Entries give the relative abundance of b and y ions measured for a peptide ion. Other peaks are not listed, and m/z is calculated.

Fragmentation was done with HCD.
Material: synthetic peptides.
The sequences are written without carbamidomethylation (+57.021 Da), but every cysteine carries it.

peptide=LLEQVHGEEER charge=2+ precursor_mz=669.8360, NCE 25
(175.1190 22) "y1"
(227.1754 22) "b2"
(304.1616 12) "y2"
(356.2180 11) "b3"
(378.6672 6) "y6++"
(428.2014 2) "y7++"
(433.2041 12) "y3"
(484.2766 18) "b4"
(492.2307 14) "y8++"
(556.7520 68) "y9++"
(562.2467 6) "y4"
(583.3450 20) "b5"
(613.2940 34) "y10++"
(619.2682 64) "y5"
(720.4039 25) "b6"
(756.3271 100) "y6"
(777.4254 2) "b7"
(855.3955 33) "y7"
(906.4680 6) "b8"
(983.4541 18) "y8"
(1035.5105 6) "b9"
(1112.4967 26) "y9"
(1164.5531 10) "b10"

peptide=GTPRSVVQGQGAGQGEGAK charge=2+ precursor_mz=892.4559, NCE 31
(147.1128 36) "y1"
(218.1499 30) "y2"
(275.1714 100) "y3"
(404.2140 24) "y4"
(461.2354 64) "y5"
(598.3307 38) "b6"
(646.3155 49) "y7"
(662.3419 22) "b14++"
(697.3992 32) "b7"
(717.3526 18) "y8"
(774.3741 38) "y9"
(813.4213 79) "y17++"
(825.4577 54) "b8"
(959.4541 46) "y11"
(1010.5378 37) "b10"
(1087.5127 22) "y12"
(1138.5963 58) "b12"
(1186.5811 32) "y13"
(1323.6764 24) "b14"
(1380.6979 18) "b15"
(1509.7405 40) "b16"

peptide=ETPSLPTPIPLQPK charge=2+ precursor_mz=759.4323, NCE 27
(147.1128 1) "y1"
(231.0975 5) "b2"
(244.1656 15) "y2"
(328.1503 1) "b3"
(372.2242 2) "y3"
(396.7525 3) "y7++"
(415.1823 5) "b4"
(447.2764 1) "y8++"
(485.3082 1) "y4"
(495.8028 10) "y9++"
(528.2664 13) "b5"
(552.3448 8) "y10++"
(582.3610 24) "y5"
(625.3192 1) "b6"
(644.3872 51) "y12++"
(694.9110 2) "y13++"
(726.3668 1) "b7"
(792.4978 16) "y7"
(893.5455 3) "y8"
(936.5037 1) "b9"
(990.5983 100) "y9"
(1103.6823 3) "y10"
(1146.6405 1) "b11"
(1190.7144 2) "y11"
(1274.6991 1) "b12"
(1287.7671 4) "y12"

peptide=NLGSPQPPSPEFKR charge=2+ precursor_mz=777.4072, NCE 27
(175.1190 5) "y1"
(228.1343 19) "b2"
(285.1557 8) "b3"
(372.1878 22) "b4"
(479.2613 32) "y8++"
(591.8170 48) "y10++"
(597.2991 16) "b6"
(635.3329 9) "y11++"
(663.8437 15) "y12++"
(676.3777 7) "y5"
(720.3857 2) "y13++"
(860.4625 10) "y7"
(957.5153 100) "y8"
(1085.5739 6) "y9"
(1182.6266 50) "y10"
(1269.6586 5) "y11"
(1326.6801 14) "y12"

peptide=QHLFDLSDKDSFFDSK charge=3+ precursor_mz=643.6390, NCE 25
(147.1128 9) "y1"
(234.1448 100) "y2"
(266.1248 15) "b2"
(349.1718 5) "y3"
(379.2088 7) "b3"
(478.7273 1) "b8++"
(487.2349 13) "y8++"
(496.2402 6) "y4"
(526.2772 1) "b4"
(542.7747 1) "b9++"
(544.7484 6) "y9++"
(588.2644 12) "y10++"
(600.2882 1) "b10++"
(641.3042 6) "b5"
(643.3086 7) "y5"
(644.8064 73) "y11++"
(702.3199 19) "y12++"
(717.3384 1) "b12++"
(730.3406 13) "y6"
(754.3882 3) "b6"
(775.8541 43) "y13++"
(790.8726 1) "b13++"
(832.3961 63) "y14++"
(845.3676 21) "y7"
(848.3861 9) "b14++"
(891.9021 1) "b15++"
(900.9256 3) "y15++"
(956.4472 2) "b8"
(973.4625 2) "y8"
(1088.4895 2) "y9"
(1175.5215 3) "y10"
(1288.6056 1) "y11"
(1403.6326 1) "y12"

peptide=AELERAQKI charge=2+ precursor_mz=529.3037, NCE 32
(132.1019 9) "y1"
(201.0870 85) "b2"
(260.1969 37) "y2"
(314.1711 8) "b3"
(372.7218 4) "y6++"
(429.2638 38) "y7++"
(443.2137 3) "b4"
(463.7563 7) "b8++"
(493.7851 21) "y8++"
(599.3148 14) "b5"
(615.3937 15) "y5"
(670.3519 15) "b6"
(744.4363 53) "y6"
(798.4105 100) "b7"
(857.5203 90) "y7"
(926.5054 26) "b8"
(986.5629 8) "y8"